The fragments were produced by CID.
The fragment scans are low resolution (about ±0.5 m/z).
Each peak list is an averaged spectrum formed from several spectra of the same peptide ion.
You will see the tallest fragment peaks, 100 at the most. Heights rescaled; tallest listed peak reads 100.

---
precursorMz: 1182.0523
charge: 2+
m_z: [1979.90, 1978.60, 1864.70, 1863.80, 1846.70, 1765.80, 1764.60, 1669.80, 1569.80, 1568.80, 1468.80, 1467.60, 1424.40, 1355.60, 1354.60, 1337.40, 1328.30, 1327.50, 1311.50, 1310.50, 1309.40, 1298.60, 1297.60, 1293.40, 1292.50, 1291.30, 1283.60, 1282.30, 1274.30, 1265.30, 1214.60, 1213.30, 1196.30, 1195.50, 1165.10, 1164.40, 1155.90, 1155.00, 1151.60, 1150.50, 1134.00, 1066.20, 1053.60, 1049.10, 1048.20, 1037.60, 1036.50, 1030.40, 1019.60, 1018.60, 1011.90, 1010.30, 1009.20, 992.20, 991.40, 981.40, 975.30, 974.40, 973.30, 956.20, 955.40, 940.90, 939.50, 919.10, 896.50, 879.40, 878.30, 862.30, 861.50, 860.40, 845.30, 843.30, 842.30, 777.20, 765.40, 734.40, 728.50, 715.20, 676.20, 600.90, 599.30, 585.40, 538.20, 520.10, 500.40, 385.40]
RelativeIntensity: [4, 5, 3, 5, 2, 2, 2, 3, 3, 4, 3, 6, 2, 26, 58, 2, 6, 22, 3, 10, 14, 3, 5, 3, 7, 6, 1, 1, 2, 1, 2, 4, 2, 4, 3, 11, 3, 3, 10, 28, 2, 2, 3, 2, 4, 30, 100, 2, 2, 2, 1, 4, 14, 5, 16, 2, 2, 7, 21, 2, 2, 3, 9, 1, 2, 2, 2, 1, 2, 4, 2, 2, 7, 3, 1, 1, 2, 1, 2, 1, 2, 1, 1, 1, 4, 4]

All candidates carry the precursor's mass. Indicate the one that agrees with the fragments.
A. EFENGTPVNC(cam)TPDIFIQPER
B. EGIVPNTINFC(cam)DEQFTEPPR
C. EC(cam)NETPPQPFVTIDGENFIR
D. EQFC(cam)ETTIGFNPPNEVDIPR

EQFC(cam)ETTIGFNPPNEVDIPR, option D. b and y ions that find a matching peak: 2 for A, 2 for B, 4 for C and 24 for D.

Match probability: 0.99
Fragment matches:
ion	m/z
y5	599.30
b5-H2O	676.20
b6-H2O	777.20
y7	842.30
y7 isotope	843.30
b7-H2O	878.30
y8	939.50
a8	981.40
b8-H2O	991.40
b8	1009.20
b8 isotope	1010.30
y9-H2O	1018.60
y9-H2O isotope	1019.60
y9	1036.50
y9 isotope	1037.60
y18²⁺	1053.60
y10	1150.50
y10 isotope	1151.60
b10-H2O	1195.50
b10-H2O isotope	1196.30
y11	1297.60
y11 isotope	1298.60
b11-H2O	1309.40
b11	1327.50
b11 isotope	1328.30
y12	1354.60
y12 isotope	1355.60
y13	1467.60
y14	1568.80
y14 isotope	1569.80
y15	1669.80
b15	1764.60
b16-NH3	1846.70
b16	1863.80
b16 isotope	1864.70